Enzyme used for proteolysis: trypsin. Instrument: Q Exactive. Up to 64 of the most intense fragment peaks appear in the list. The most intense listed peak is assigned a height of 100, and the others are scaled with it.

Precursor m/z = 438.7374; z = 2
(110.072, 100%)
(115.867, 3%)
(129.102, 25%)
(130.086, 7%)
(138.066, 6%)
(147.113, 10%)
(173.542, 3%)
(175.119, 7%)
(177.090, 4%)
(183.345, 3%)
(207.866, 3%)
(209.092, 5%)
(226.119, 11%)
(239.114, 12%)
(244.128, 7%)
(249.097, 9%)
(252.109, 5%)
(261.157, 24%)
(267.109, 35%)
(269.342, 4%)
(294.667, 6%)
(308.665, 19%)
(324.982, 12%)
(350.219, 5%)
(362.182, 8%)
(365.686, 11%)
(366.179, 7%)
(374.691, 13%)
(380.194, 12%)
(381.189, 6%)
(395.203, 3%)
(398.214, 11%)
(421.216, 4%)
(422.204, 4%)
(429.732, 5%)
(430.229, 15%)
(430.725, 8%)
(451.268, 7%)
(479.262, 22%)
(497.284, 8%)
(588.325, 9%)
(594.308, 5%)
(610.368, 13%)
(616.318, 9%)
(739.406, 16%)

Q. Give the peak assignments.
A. 147.113 [y1] | 261.157 [y2] | 398.214 [y3] | 497.284 [y4] | 610.368 [y5] | 739.406 [y6] | 267.109 [b2] | 380.194 [b3] | 479.262 [b4] | 616.318 [b5] | 308.665 [b5++] | 365.686 [b6++] | 129.102 [y1-H2O] | 130.086 [y1-NH3] | 244.128 [y2-NH3] | 381.189 [y3-NH3] | 249.097 [b2-H2O] | 362.182 [b3-H2O] | 239.114 [a2] | 451.268 [a4] | 588.325 [a5] | 429.732 [parent-H2O++] | 430.229 [parent-NH3++] | 252.109 [internal HN] | 350.219 [internal IVH] | 110.072 [immonium H]

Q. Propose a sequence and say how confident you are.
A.
- HEIVHNK [0.99]